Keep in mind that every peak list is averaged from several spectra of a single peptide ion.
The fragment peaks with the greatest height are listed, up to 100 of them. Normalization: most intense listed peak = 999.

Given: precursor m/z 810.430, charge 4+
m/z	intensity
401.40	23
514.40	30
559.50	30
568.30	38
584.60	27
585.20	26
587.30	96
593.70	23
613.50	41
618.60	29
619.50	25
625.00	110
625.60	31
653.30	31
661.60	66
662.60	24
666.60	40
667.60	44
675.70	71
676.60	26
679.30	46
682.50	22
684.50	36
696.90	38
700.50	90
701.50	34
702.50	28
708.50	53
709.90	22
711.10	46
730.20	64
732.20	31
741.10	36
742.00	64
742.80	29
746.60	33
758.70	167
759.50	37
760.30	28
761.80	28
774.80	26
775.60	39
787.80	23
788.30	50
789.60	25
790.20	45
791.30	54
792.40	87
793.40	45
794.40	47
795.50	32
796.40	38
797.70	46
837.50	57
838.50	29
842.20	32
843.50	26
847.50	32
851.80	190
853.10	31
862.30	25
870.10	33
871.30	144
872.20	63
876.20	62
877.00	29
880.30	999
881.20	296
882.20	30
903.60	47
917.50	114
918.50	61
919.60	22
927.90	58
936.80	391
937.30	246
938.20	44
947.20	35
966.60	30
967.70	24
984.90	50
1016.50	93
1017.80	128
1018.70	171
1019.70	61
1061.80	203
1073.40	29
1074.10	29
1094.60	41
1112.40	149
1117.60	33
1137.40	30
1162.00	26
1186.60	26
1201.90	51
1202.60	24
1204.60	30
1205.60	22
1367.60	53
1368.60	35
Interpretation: VRLTNGFEVTSYIGGEGHNLQEHSVILIR
Confidence: confident
Protein match: Small ribosomal subunit protein uS12 (rpsL, P0A7S3)
Order not shown by the fragments: V1-E8, G15-L20, L27-R29
Peak identities:
* 401.40 = y3
* 514.40 = y4
* 613.50 = y5
* 700.50 = y6
* 837.50 = y7
* 966.60 = y8
* 1094.60 = y9
* 851.80 = y15++
* 880.30 = y16++
* 587.30 = y16+++
* 936.80 = y17++
* 625.00 = y17+++
* 1017.80 = y18++
* 1061.80 = y19++
* 1112.40 = y20++
* 917.50 = b8
* 1117.60 = b10
* 1204.60 = b11
* 758.70 = y13++ or b21+++
* 871.30 = y16-H2O++ or y16-NH3++
* 1016.50 = b9 or b19++
* 701.50 = y6 isotope
* 838.50 = y7 isotope
* 918.50 = b8 isotope
* 1205.60 = b11 isotope

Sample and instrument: Origin (species): Escherichia coli. Ions fragmented via CID. Fragments were measured at unit resolution, so match them within 0.5 m/z.